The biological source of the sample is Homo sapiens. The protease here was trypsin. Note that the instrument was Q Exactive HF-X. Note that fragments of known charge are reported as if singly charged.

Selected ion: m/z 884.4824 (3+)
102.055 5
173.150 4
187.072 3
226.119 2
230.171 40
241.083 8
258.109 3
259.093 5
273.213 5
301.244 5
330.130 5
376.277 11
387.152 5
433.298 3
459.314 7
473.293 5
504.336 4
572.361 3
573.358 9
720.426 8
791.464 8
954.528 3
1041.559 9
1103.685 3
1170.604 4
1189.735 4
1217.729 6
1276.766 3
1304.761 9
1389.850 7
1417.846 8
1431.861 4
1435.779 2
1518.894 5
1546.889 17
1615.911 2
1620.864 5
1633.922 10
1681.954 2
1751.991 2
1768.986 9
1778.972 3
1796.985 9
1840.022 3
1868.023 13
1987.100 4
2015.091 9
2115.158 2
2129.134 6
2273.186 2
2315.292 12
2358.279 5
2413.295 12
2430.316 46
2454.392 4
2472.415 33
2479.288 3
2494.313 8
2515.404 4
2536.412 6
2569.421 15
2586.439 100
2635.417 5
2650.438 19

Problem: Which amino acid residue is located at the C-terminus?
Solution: Residue: lysine (K).

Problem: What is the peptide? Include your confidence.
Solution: DK[TMT6plex]VSSK[TMT6plex]NSLESYAFNM[Oxidation]K[TMT6plex]
Confidence: 99%
Alternative assignments: -

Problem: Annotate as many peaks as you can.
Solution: y1 376.277 | y16 2536.412 | b2 473.293 | b3 572.361 | b6 1103.685 | b7 1217.729 | b8 1304.761 | b9 1417.846 | b10 1546.889 | b11 1633.922 | b12 1796.985 | b13 1868.023 | b14 2015.091 | b15 2129.134 | y2-CH4SO 459.314 | y3-CH4SO 573.358 | y4-CH4SO 720.426 | y5-CH4SO 791.464 | y6-CH4SO 954.528 | y7-CH4SO 1041.559 | y8-CH4SO 1170.604 | y15-CH4SO 2115.158 | y16-CH4SO 2472.415 | b11-H2O 1615.911 | b12-H2O 1778.972 | a7 1189.735 | a8 1276.766 | a9 1389.850 | a10 1518.894 | a12 1768.986 | a13 1840.022 | a14 1987.100 | Imm-E 102.055 | tag ion 230.171

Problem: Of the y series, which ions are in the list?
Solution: y1 and y16.

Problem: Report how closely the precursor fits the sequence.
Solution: The error is +0.3 ppm, given a calculated m/z of 884.4821.